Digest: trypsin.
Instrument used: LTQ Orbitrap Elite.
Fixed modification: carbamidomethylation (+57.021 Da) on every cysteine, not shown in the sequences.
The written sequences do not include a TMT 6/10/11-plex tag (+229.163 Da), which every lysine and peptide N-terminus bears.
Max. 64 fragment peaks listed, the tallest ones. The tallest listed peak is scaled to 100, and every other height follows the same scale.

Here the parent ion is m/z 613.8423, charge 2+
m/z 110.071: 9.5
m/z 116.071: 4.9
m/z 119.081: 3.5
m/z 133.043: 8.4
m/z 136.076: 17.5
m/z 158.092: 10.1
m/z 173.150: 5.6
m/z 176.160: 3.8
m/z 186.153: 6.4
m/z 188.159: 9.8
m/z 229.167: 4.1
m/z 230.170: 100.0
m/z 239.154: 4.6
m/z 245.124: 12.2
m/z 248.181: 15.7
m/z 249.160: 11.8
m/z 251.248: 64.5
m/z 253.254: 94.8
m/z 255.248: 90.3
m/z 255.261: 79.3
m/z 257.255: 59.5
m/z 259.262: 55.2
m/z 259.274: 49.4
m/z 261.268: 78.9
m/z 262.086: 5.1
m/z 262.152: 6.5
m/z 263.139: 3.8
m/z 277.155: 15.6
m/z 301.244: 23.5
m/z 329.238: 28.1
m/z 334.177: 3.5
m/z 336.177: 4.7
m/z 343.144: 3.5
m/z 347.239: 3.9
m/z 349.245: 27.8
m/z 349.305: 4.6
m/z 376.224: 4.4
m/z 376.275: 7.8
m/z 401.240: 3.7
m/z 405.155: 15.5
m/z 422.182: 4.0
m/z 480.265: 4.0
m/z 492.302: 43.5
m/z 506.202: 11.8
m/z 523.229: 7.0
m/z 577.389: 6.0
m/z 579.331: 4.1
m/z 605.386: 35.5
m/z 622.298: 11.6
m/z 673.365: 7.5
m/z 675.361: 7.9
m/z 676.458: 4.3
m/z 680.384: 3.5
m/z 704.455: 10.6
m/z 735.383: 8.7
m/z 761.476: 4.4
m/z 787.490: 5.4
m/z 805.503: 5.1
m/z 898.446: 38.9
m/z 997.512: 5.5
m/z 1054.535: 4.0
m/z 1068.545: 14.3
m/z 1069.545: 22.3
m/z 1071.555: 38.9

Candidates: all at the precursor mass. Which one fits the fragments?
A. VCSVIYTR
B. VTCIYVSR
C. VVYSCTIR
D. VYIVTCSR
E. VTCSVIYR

Result: D, VYIVTCSR. Matched b and y ions: 3 for A, 3 for B, 2 for C, 11 for D and 2 for E.

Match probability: 99%
Peak identities: 133.04 (C(cam) immonium) | 136.08 (Y immonium) | 158.09 (y1-NH3) | 230.17 (cleaved tag) | 245.12 (y2-NH3) | 262.15 (y2) | 301.24 (a1) | 329.24 (b1) | 376.22 (int. YIV) | 405.16 (y3-NH3) | 422.18 (y3) | 492.30 (b2) | 506.20 (y4-NH3) | 523.23 (y4) | 577.39 (a3) | 605.39 (b3) | 622.30 (y5) | 676.46 (a4) | 704.46 (b4) | 735.38 (y6) | 787.49 (b5-H2O) | 805.50 (b5) | 898.45 (y7)